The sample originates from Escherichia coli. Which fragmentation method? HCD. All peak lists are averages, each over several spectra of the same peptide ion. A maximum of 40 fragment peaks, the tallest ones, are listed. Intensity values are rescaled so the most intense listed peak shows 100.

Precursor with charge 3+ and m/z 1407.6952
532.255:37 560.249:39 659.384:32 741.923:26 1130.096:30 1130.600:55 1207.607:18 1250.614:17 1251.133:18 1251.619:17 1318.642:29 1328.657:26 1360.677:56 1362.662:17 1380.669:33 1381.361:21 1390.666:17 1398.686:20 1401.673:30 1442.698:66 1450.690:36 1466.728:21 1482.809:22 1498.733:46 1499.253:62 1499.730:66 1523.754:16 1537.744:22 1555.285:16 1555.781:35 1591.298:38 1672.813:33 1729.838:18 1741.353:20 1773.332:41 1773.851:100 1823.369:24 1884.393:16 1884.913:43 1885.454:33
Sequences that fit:
- QFGPFVSDYAILYGYSQQVNQAM(+15.99)DSGLRPVVDSVNAIR, about even, 60%
- another sequence or form, about even, 40%
Explained peaks: 659.384: y6, 1482.809: y14, 741.923: y14(2+), 1250.614: y23(2+), 1360.677: y25(2+), 1498.733: y27(2+), 1555.285: y28(2+), 1729.838: y31(2+), 1773.332: y32(2+), 1328.657: y25-64(2+), 1466.728: y27-64(2+), 1741.353: y32-64(2+), 560.249: b5-17, 1207.607: b11-18, 1401.673: precursor-18(3+), 1251.133: y23(2+) M+1, 1251.619: y23(2+) M+2, 1499.253: y27(2+) M+1, 1555.781: y28(2+) M+1, 1773.851: y32(2+) M+1